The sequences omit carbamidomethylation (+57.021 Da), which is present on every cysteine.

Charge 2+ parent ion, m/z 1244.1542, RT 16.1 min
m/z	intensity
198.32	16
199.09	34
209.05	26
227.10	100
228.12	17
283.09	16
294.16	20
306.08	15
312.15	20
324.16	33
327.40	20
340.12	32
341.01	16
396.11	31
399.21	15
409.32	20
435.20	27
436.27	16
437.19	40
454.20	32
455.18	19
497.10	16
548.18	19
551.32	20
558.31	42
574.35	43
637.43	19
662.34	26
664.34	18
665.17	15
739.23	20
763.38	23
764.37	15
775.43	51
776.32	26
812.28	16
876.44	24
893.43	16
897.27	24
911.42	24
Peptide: EPPEINLVLYPQGLTGEEVYVK - 60%
Neutral mass: 2486.294 Da
Ions assigned:
409.32,y3 +YVK
637.43,y5 +EV
227.10,b2 +EP
324.16,b3 +P
209.05,b2-H2O
306.08,b3-H2O
435.20,b4-H2O
548.18,b5-H2O
662.34,b6-H2O
775.43,b7-H2O
199.09,a2

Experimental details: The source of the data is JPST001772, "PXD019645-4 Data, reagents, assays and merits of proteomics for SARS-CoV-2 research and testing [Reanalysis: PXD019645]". Proteolysis was carried out with trypsin. Measured on Orbitrap Fusion Lumos. Fragment m/z values are accurate only to about 0.5.